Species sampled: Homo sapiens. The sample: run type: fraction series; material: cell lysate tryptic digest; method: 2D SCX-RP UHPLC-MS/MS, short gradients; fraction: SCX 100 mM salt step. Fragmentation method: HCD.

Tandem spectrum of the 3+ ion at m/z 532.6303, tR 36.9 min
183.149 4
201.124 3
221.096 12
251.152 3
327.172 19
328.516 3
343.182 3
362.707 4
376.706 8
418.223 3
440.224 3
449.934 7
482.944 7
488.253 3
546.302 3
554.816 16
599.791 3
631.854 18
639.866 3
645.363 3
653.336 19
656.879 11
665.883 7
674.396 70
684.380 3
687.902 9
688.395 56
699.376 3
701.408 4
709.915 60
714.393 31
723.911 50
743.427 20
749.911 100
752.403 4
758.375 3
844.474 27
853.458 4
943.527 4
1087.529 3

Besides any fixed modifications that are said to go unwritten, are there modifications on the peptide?
No reportable modification.

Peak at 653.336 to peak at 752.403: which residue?
The interval measures 99.067 and matches valine (V), residue mass 99.068.

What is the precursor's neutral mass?
The expression (m/z − 1.00728) × 3 evaluates to 1594.869 Da.

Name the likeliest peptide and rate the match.
PADRVNVTVRPGLAM
Match confidence: 0.99
Lower-ranked matches: none found

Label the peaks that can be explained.
221.096 y2 | 488.253 y5 | 743.427 y7 | 844.474 y8 | 943.527 y9 | 656.879 y12++ | 714.393 y13++ | 749.911 y14++ | 440.224 b4 | 653.336 b6 | 327.172 b6++ | 752.403 b7 | 376.706 b7++ | 853.458 b8 | 554.816 b10++ | 631.854 b12++ | 688.395 b13++ | 723.911 b14++ | 418.223 b8-H2O++ | 546.302 b10-NH3++ | 201.124 int(VT)

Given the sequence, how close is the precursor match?
m/z calculated: 532.6277. Resulting error: +4.8 ppm.

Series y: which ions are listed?
y2, y5, y7, y8, y9, y12, y13 and y14.